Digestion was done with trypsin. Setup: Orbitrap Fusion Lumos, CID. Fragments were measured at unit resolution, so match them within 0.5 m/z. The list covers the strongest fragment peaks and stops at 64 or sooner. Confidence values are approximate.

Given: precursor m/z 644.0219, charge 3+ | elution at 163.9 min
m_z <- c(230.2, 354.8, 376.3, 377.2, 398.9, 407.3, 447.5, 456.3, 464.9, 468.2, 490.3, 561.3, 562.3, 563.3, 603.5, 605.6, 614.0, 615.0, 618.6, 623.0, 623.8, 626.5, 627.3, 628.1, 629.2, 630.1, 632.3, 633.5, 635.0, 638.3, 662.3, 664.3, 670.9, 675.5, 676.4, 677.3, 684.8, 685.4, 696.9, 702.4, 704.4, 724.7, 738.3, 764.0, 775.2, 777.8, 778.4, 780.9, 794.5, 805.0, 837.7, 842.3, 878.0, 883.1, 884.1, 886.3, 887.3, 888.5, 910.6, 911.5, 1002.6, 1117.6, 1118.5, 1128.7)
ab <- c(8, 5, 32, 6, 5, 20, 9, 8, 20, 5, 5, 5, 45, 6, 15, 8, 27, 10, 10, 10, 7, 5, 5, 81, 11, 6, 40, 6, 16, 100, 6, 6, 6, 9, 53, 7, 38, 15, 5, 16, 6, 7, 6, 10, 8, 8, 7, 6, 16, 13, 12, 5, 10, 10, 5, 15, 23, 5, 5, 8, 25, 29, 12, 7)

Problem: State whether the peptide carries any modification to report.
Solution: Yes, as follows: a TMT 6/10/11-plex tag on the N-terminus and a TMT 6/10/11-plex tag on K12.

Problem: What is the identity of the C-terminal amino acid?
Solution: The residue is lysine (K).

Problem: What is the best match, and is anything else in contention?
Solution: [+229.1629]-LFLVGQDDHNWK[+229.1629]
Probability correct: 99%

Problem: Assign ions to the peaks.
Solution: y1 = 376.3, y1 iso1 = 377.2, y4^2 = 407.3, y5^2 = 464.9, b2 = 490.3, y2 = 562.3, y2 iso1 = 563.3, b3 = 603.5, b9^2 = 628.1, parent-18^3 = 638.3, y9^2 = 664.3, y3 = 676.4, y3 iso1 = 677.3, b10^2 = 684.8, b4 = 702.4, b11^2 = 777.8, y11^2 = 794.5, y5-18 = 910.6, y5-17 = 911.5, b7 = 1002.6, b8 = 1117.6, b8 iso1 = 1118.5